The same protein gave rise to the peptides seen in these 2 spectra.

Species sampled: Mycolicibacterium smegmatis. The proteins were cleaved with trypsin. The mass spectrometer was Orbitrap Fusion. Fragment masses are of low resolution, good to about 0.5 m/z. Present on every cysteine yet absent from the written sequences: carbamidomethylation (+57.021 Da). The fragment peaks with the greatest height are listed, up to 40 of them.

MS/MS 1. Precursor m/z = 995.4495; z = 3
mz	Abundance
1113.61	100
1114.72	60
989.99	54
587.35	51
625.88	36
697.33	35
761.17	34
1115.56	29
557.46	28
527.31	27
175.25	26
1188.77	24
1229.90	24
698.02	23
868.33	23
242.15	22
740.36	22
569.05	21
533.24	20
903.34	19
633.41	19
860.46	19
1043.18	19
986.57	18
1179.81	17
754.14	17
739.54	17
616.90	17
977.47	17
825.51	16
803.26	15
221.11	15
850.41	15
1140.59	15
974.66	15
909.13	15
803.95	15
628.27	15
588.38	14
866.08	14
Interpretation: MEEHTQGSHVEAGIVEHPNAEDFGHAR
Conf.: 99%
Interpreted peaks: {"y1": 175.25, "b4": 527.31, "y10 2+": 557.46, "b10 2+": 569.05, "y5": 587.35, "y5 M+1": 588.38, "y11 2+": 625.88, "b5": 628.27, "b11 2+": 633.41, "b13 2+": 697.33, "b14 2+": 754.14, "b15 2+": 803.26, "y16 2+": 860.46, "y24 3+": 866.08, "b16 2+ or b24 3+": 868.33, "y25 3+": 909.13, "y18 2+": 974.66, "y19 2+": 1043.18, "y10": 1113.61, "y10 M+1": 1114.72, "y23 2+": 1229.90}

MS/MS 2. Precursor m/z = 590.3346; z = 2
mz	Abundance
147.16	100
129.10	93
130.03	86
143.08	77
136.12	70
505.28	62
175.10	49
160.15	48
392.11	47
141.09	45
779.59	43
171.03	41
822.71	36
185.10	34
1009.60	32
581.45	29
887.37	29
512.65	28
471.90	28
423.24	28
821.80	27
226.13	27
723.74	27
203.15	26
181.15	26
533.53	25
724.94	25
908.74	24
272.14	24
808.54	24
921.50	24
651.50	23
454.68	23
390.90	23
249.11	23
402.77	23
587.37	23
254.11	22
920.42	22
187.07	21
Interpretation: GLTEKLDYIK
Conf.: 99%
Interpreted peaks: {"y1-H2O": 129.10, "immonium Y": 136.12, "a2": 143.08, "y1": 147.16, "b2": 171.03, "b3-H2O": 254.11, "b3": 272.14, "y3": 423.24, "y7 2+": 454.68, "y8 2+": 505.28, "precursor-H2O 2+": 581.45, "y5": 651.50, "y6": 779.59, "y7": 908.74, "b8": 920.42, "y8": 1009.60}

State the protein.
Trehalose synthase/amylase TreS (treS, A0R6E0).

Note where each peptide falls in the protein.
MEEHTQGSHVEAGIVEHPNAEDFGHAR (1-27), GLTEKLDYIK (62-71).

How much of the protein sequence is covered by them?
They account for 37 of the protein's 593 residues (6%).